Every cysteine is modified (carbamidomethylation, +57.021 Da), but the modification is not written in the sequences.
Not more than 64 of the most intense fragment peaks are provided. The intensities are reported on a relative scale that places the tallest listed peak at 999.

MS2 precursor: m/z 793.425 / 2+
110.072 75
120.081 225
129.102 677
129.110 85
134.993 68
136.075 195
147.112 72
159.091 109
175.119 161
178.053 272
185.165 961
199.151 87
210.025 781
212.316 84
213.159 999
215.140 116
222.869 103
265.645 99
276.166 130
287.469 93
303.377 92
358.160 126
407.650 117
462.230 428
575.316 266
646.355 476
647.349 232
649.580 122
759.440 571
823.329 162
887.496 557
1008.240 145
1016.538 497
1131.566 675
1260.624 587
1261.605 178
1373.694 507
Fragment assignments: 175.119 = y1, 276.166 = y2, 462.230 = y4, 575.316 = y5, 646.355 = y6, 759.440 = y7, 887.496 = y8, 1016.538 = y9, 1131.566 = y10, 1260.624 = y11, 1373.694 = y12, 213.159 = b2, 185.165 = a2, 358.160 = internal-IED
Candidate: IVIEDEQLALGETR (secure)
Modified residues: none
Chemical formula: C68H116N18O25
Share of listed intensity explained: 62%
Backbone bonds with an ion: 11 of 13
Protein's organism: Salmo salar
Measured neutral mass: 1584.835 Da
Order taken from the database: I1-V2, G11-E12

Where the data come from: Biological source: Salmo salar. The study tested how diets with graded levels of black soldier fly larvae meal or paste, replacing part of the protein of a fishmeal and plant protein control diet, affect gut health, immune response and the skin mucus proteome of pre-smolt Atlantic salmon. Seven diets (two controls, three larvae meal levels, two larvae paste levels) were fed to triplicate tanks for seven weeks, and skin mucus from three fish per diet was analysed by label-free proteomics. Conditions of this sample: material: skin mucus; time: 7 weeks of feeding. Cleavage enzyme: trypsin. How were the spectra acquired? On Q Exactive, using HCD.